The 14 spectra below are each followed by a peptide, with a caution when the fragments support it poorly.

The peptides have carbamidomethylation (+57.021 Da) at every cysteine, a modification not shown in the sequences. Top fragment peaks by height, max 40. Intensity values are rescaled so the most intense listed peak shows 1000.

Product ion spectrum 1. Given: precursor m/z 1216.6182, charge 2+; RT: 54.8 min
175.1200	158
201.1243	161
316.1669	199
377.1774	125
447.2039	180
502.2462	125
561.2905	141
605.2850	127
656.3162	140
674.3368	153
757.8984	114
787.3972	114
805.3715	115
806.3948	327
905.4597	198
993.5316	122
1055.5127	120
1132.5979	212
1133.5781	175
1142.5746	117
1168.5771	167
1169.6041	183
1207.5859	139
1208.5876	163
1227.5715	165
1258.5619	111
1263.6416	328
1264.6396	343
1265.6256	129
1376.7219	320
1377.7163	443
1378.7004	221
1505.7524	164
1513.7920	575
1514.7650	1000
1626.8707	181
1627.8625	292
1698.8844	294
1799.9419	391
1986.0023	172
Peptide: MPFAWTAIHLMN(deam)IVSSAGSLER
Conf.: 70%
Alternative assignments: other [30%]
Marked peaks:
175.1200: y1
201.1243: internal SL
316.1669: internal PFA
447.2039: b4
502.2462: internal PFAW
561.2905: y5
757.8984: y14(2+)
805.3715: b7
806.3948: y8
905.4597: y9
1055.5127: b9
1133.5781: y11
1142.5746: y21-NH3(2+)
1168.5771: b10
1207.5859: precursor-H2O(2+)
1264.6396: y12
1377.7163: y13
1514.7650: y14
1627.8625: y15
1698.8844: y16
1799.9419: y17
1986.0023: y18

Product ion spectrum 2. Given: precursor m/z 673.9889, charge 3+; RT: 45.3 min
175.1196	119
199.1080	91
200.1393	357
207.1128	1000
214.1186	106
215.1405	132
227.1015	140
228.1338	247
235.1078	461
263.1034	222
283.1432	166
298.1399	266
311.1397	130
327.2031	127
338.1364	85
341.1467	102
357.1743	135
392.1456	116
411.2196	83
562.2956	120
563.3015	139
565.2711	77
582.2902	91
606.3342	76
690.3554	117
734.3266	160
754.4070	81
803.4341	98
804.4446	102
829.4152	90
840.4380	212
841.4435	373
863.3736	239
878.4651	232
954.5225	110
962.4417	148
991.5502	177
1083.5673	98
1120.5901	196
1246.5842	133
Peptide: SFEPEALGNLVEGMDFHK
Conf.: 90%
Alternative assignments: none close
Chemical formula: C90H134N22O29S
Protein's organism: Homo sapiens
Order taken from the database: S1-F2, E3-L7, G8-L10, G13-K18
Marked peaks:
207.1128: a2
235.1078: b2
298.1399: internal PEA
327.2031: internal NLV
582.2902: internal PEALGN
734.3266: y6
863.3736: y7
962.4417: y8
1246.5842: y11

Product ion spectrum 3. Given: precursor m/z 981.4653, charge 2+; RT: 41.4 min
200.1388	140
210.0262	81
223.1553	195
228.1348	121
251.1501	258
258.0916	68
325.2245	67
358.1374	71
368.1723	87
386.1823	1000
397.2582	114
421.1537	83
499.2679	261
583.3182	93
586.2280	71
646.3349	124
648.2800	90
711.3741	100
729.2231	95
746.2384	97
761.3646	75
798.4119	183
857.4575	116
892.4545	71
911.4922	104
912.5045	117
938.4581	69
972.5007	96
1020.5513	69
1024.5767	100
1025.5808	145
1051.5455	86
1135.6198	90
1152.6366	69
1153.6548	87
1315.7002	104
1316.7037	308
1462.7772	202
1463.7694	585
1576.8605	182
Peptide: NDQNNCPVKPCYLNIL
Conf.: 90%
Alternative assignments: none close
Chemical formula: C83H132N24O27S2
Protein's organism: Homo sapiens
Order taken from the database: N1-Q3, P7-V8, P10-L16
Marked peaks:
358.1374: b3
586.2280: b5
729.2231: b6-NH3
746.2384: b6
892.4545: y7
1020.5513: y8

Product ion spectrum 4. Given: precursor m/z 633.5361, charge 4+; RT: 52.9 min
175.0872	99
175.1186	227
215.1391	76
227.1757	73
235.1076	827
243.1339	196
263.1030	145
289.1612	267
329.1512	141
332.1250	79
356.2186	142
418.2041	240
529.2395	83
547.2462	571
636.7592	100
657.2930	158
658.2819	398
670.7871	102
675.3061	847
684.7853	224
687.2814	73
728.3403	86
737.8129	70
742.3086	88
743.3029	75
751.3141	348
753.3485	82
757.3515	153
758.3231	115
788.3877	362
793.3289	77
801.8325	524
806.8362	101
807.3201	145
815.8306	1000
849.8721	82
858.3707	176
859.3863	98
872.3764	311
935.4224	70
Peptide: none found

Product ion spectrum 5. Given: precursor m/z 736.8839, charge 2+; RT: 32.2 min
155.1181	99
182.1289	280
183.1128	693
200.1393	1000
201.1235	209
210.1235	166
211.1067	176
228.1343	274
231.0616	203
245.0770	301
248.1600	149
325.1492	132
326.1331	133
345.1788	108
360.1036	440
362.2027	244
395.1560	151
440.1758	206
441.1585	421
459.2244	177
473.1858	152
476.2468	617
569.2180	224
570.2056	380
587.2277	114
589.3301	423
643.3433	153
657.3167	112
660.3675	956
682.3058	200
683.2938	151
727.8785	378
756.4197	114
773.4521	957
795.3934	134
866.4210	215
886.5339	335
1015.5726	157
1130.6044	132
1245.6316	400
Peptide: QVDDEIIAINNTK
Conf.: 99%
Alternative assignments: none close
Chemical formula: C62H105N17O24
Protein's organism: Homo sapiens
Order taken from the database: Q1-V2, T12-K13
Marked peaks:
200.1393: a2
210.1235: b2-H2O
211.1067: b2-NH3
228.1343: b2
231.0616: internal DD
245.0770: internal DE
248.1600: y2
325.1492: b3-H2O
326.1331: b3-NH3
345.1788: y3-NH3
360.1036: internal DDE
362.2027: y3
440.1758: b4-H2O
441.1585: b4-NH3
459.2244: y4-NH3
473.1858: internal DDEI
476.2468: y4
569.2180: b5-H2O
570.2056: b5-NH3
587.2277: b5
589.3301: y5
643.3433: y6-NH3
660.3675: y6
682.3058: b6-H2O
683.2938: b6-NH3
727.8785: precursor-H2O(2+)
756.4197: y7-NH3
773.4521: y7
795.3934: b7-H2O
866.4210: b8-H2O
886.5339: y8
1015.5726: y9
1130.6044: y10
1245.6316: y11

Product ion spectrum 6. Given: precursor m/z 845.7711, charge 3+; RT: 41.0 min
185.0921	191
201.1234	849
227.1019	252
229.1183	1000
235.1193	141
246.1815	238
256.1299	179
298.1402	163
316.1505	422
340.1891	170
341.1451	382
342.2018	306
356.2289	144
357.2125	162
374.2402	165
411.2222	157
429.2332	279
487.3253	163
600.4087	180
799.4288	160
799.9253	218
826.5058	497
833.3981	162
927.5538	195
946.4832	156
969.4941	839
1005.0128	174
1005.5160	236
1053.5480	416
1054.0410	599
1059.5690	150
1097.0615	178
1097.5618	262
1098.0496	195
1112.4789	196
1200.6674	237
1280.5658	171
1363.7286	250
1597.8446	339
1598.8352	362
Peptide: IDISPAPENPHYCLTPELLQVK at M+1
Conf.: 90%
Alternative assignments: none close
Chemical formula: C114H180N28O35S
Protein's organism: Homo sapiens
Order taken from the database: I1-D2, P7-N9, P10-H11, C13-L14, P16-E17, V21-K22
Marked peaks:
185.0921: internal SP
201.1234: a2
227.1019: internal PE
229.1183: b2
235.1193: internal PH
246.1815: y2
256.1299: internal SPA
298.1402: internal APE
316.1505: internal DIS
340.1891: internal PEL
341.1451: internal PEN
342.2018: b3
356.2289: y6-H2O(2+)
357.2125: y3-NH3
374.2402: y3
411.2222: b4-H2O
429.2332: b4
487.3253: y4
600.4087: y5
799.4288: y13(2+)
799.9253: y13(2+) iso1
826.5058: y7
927.5538: y8
969.4941: y16(2+)
1005.0128: y17(2+)
1005.5160: y17(2+) iso1
1053.5480: y18(2+)
1054.0410: y18(2+) iso1
1097.0615: y19(2+)
1097.5618: y19(2+) iso1
1200.6674: y10
1363.7286: y11
1597.8446: y13
1598.8352: y13 iso1

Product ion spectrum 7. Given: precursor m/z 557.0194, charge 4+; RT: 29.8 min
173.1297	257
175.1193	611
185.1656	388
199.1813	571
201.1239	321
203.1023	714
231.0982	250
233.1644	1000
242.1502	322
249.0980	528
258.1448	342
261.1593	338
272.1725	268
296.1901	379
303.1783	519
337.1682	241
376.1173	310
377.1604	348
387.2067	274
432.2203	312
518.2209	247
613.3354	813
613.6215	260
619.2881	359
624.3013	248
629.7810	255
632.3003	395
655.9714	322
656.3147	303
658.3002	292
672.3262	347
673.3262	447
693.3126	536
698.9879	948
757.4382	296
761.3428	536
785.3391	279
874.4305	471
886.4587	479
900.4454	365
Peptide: LQQHIQELEAHLEAEEGAR, carrying an aluminium ion in place of three protons (+23.958 Da) at an undetermined site
Conf.: 40%
Alternative assignments: other [60%]
Marked peaks:
175.1193: y1
242.1502: b2
303.1783: y3
432.2203: y4
619.2881: y16(3+)
632.3003: y6
761.3428: y7
874.4305: y8

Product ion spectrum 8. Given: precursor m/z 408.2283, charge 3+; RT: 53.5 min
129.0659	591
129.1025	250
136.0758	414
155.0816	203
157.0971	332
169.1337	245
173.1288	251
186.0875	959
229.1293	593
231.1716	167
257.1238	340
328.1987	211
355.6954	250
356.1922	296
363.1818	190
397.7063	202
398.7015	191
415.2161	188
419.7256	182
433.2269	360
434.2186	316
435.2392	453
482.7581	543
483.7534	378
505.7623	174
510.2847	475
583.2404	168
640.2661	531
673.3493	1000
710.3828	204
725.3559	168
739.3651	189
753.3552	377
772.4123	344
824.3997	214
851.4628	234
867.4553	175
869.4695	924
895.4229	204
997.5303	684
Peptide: no peptide assigned

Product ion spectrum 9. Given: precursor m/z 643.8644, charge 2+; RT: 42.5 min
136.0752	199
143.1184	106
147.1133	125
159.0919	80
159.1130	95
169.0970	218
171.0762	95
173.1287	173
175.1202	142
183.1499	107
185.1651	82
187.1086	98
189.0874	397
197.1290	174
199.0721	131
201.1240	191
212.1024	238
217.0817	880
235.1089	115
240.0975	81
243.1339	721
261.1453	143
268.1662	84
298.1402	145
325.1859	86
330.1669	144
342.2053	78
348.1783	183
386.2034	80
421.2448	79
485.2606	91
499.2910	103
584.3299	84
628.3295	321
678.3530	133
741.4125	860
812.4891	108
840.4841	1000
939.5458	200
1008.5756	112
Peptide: KQELELVVSEL
Conf.: 99%
Alternative assignments: none close
Chemical formula: C57H99N13O20
Protein's organism: Homo sapiens
Order taken from the database: K1-E3, E10-L11
Marked peaks:
159.1130: internal VS-CO
169.0970: internal VS-H2O
187.1086: internal VS
189.0874: internal SE-CO
199.0721: internal SE-H2O
217.0817: internal SE
243.1339: y2-H2O
261.1453: y2
330.1669: y3-H2O
342.2053: internal ELV
348.1783: y3
386.2034: b3
485.2606: internal ELEL
499.2910: b4
628.3295: b5
741.4125: b6
812.4891: a7
840.4841: b7
939.5458: b8
1008.5756: b9-H2O

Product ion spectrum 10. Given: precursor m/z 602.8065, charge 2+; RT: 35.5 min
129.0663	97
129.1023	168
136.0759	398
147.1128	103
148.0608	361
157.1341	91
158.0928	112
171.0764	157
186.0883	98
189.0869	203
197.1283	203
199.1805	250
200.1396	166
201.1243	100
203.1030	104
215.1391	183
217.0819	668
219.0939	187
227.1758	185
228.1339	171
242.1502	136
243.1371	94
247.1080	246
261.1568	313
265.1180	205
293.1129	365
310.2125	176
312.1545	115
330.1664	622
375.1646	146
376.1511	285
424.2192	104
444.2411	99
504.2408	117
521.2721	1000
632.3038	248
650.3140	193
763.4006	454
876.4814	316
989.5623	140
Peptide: TTLQVDTLNAE
Conf.: 70%
Alternative assignments: other [30%]
Marked peaks:
148.0608: y1
203.1030: b2
219.0939: y2
444.2411: b4

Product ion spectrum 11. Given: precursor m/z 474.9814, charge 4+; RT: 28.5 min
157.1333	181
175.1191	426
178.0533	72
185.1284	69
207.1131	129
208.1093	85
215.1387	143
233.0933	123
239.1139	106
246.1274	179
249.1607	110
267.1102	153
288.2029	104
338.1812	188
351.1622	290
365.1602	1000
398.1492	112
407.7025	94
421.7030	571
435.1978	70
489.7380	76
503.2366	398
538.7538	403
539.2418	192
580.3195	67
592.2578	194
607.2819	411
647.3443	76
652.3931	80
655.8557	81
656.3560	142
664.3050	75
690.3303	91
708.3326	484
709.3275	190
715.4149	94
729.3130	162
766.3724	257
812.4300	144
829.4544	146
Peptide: HEMPPHIYAITD(-h2o)TAYR
Conf.: 50%
Alternative assignments: HEMPPHIYAITDT(-h2o)AYR [35%]; other [15%]
Positional isomers that this scan does not fully resolve.
Protein's organism: Homo sapiens
Marked peaks, assuming the first:
157.1333: internal AI-CO
175.1191: y1
185.1284: internal AI
215.1387: internal IT
239.1139: a2
267.1102: b2
338.1812: y2
365.1602: b6(2+)
398.1492: b3
421.7030: b7(2+)
503.2366: b8(2+)
538.7538: b9(2+)
592.2578: b5
607.2819: y5
708.3326: y6
729.3130: b6

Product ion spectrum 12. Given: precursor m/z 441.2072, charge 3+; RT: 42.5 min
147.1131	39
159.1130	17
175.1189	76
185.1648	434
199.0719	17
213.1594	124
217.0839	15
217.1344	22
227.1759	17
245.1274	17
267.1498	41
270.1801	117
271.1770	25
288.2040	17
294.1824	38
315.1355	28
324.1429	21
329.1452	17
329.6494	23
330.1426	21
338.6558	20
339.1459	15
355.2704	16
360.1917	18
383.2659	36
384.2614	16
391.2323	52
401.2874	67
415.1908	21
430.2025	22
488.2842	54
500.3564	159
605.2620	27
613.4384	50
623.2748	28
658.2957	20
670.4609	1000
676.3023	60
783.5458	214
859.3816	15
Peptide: ESVFFAEPPFK + an aluminium ion in place of three protons (+23.958 Da) (site open)
Conf.: 40%
Alternative assignments: other [60%]
Marked peaks:
147.1131: y1
199.0719: b2-H2O
217.0839: b2
294.1824: y2
391.2323: y3
430.2025: y7(2+)
488.2842: y4
623.2748: y5-H2O
859.3816: y7

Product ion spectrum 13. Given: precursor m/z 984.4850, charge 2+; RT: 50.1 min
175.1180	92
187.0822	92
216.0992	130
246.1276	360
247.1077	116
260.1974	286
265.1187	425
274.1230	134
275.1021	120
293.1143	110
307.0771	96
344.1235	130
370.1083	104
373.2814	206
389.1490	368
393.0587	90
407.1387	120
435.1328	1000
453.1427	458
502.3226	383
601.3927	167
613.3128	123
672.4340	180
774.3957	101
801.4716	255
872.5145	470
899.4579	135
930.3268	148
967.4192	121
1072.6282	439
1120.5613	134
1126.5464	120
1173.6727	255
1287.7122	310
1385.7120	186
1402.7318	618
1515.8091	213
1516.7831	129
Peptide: EYCLDNTSLAEAVEILK
Conf.: 99%
Alternative assignments: none close
Chemical formula: C85H138N20O31S
Protein's organism: Homo sapiens
Order taken from the database: E1-Y2, S8-L9, L16-K17
Marked peaks:
216.0992: internal NT
246.1276: internal CL-CO
260.1974: y2
265.1187: a2
274.1230: internal CL
275.1021: b2-H2O
293.1143: b2
373.2814: y3
389.1490: internal CLD
435.1328: b3-H2O
453.1427: b3
502.3226: y4
601.3927: y5
672.4340: y6
801.4716: y7
872.5145: y8
1072.6282: y10
1173.6727: y11
1287.7122: y12
1385.7120: y13-NH3
1402.7318: y13
1515.8091: y14

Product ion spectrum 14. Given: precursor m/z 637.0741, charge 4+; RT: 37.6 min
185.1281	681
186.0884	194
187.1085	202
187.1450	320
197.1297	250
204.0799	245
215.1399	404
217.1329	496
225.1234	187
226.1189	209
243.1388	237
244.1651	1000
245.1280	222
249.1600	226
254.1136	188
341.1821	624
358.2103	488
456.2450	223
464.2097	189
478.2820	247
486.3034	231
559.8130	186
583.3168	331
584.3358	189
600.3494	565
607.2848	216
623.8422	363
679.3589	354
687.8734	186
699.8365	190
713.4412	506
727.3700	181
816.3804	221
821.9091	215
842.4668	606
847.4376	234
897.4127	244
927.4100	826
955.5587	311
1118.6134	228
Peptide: no peptide assigned

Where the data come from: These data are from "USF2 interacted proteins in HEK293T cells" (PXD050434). The origin of the sample is Homo sapiens. The sample: strain: HEK293T; material: cells; genotype: overexpression of GFP-USF2; treatment: GFP-Trap pull-down (bait GFP-USF2); extract: GFP-Trap eluate. Digestion: trypsin. These are HCD spectra acquired on Orbitrap Exploris 240.